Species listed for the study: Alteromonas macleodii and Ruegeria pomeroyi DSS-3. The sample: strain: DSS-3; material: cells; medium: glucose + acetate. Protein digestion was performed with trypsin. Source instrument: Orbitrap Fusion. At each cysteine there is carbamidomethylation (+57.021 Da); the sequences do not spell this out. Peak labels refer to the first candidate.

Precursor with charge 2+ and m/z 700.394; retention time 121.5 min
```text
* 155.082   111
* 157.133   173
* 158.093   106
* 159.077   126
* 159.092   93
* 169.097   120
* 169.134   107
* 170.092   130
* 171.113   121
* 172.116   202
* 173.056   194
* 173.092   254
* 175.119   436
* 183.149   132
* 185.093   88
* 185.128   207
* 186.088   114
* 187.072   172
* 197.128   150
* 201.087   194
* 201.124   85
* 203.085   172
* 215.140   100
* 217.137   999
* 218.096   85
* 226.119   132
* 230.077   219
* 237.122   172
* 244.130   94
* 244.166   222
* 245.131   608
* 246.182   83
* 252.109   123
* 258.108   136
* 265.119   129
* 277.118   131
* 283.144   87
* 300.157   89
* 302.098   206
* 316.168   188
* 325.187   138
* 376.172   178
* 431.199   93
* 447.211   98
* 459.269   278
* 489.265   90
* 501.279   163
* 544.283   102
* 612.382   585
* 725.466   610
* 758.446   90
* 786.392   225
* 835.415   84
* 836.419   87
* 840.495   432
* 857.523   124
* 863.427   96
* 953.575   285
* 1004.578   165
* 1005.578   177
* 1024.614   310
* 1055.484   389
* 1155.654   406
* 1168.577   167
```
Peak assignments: 217.137 -> a(2), 725.466 -> y(6), 245.131 -> b(2), 612.382 -> y(5), 175.119 -> y(1), 840.495 -> y(7), 1155.654 -> y(10), 1024.614 -> y(9), 953.575 -> y(8), 316.168 -> int. IMA, 376.172 -> b(3), 325.187 -> int. PVQ, 158.093 -> y(1)-NH3, 447.211 -> b(4), 431.199 -> int. MALD, 300.157 -> int. ALD
Possible peptides:
1) MIMALDLPVQLR (confidence 99%)
Modifications: none
Monoisotopic mass: 1398.7727 Da
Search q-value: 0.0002
Stretches of unproven order: M1-I2, P8-L11
Probable second peptide in the scan: DGEAASFGGHIGYNFDLGNR (3+), giving 173.056 -> b(2), 302.098 -> b(3), 459.269 -> y(4), 1055.484 -> y(9), 1168.577 -> y(10)